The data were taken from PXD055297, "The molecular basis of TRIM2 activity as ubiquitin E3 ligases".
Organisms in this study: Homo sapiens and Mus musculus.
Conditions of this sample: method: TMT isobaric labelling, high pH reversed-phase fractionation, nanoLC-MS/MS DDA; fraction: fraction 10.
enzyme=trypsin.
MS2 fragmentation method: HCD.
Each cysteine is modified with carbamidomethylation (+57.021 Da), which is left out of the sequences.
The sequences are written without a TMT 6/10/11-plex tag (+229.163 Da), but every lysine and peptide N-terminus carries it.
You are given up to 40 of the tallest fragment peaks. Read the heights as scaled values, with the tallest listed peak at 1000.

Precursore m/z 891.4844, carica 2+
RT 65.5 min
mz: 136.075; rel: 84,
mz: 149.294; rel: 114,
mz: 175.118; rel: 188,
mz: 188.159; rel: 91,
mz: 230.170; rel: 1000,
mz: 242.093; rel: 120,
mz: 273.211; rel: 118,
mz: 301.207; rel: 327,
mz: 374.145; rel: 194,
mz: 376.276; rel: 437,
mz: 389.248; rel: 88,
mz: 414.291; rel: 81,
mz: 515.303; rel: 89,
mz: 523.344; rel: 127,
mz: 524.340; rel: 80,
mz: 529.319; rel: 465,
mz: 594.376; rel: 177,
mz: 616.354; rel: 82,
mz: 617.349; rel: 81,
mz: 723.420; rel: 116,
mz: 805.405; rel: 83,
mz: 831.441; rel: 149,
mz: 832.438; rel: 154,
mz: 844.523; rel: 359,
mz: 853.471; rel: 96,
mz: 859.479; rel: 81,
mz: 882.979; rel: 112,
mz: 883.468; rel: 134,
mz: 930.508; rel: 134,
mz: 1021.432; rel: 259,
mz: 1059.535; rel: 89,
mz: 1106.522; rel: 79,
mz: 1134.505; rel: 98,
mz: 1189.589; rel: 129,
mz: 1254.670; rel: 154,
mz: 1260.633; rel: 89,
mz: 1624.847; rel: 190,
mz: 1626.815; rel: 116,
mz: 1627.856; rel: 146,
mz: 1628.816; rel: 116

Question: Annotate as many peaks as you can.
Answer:
y1 +K 376.276
y2 +F 523.344
y3 +A 594.376
y4 +E 723.420
b1 +A 301.207
b2 +L 414.291
b3 +D 529.319
b4 +S 616.354
b6 +TN 831.441
b7 +V 930.508
a1 273.211
parent-NH3++ 882.979
whole tag 230.170
b6 M+1 832.438

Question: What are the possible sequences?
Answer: ALDSTNVEEAFK (confidence 0.99)

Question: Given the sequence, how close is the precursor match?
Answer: Compared with the calculated m/z (891.4879), the error amounts to -3.9 ppm.

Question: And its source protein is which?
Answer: Ras-related protein Rab-11B (RAB11B, Q15907, Homo sapiens), residues 155 to 166; number of other genes with the same peptide: 1.

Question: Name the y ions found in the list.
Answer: y1, y2, y3 and y4.